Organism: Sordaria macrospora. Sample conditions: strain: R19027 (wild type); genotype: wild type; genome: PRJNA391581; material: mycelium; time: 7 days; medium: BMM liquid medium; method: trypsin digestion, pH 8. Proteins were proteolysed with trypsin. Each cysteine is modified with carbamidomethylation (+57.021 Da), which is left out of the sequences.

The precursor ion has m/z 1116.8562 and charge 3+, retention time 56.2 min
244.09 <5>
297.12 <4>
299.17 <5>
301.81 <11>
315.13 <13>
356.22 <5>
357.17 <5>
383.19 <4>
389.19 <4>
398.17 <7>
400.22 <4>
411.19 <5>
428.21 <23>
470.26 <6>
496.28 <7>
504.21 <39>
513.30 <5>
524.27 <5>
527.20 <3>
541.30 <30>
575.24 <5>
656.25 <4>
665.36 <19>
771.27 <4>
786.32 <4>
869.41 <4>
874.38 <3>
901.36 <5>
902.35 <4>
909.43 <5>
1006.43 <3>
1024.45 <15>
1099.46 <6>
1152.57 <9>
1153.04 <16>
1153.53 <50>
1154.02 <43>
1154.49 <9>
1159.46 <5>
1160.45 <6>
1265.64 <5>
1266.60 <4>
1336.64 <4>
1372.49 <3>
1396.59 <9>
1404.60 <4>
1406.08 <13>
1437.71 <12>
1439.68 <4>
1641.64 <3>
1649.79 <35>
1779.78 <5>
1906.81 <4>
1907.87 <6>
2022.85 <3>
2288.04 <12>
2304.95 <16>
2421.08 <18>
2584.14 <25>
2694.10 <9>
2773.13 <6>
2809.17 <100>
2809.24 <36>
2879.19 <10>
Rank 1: IIENAPQYDPNADEEPDTAIKDEDSNGFIK, good, 90%
Chemical formula: C144H218N36O56; Matched intensity: 44%; Protein: TATA-binding protein-associated factor mot1 (SMACR_02000, A0A8S8ZLZ6); Location: 68-97; Order not fixed by the main ion series: I1-E3, P6-D9, P10-D13, P16-D17, T18-A19, E23-D24, S25-K30
What each peak is:
1154.02	b21-H2O^2
504.21	int. PQYD
1649.79	y15
541.30	b5
428.21	int. IENA
665.36	y6
1153.04	y21^2
1024.45	y9
315.13	int. ENA
2288.04	y21-NH3
1437.71	y13
1152.57	y10
398.17	int. DPNA
470.26	b4
1907.87	y17
356.22	b3
909.43	y8
513.30	a5
524.27	b5-NH3
1265.64	y11
1779.78	b16-NH3
656.25	int. PNADEE
297.12	int. ENA-H2O
1404.60	y25^2
1006.43	y9-H2O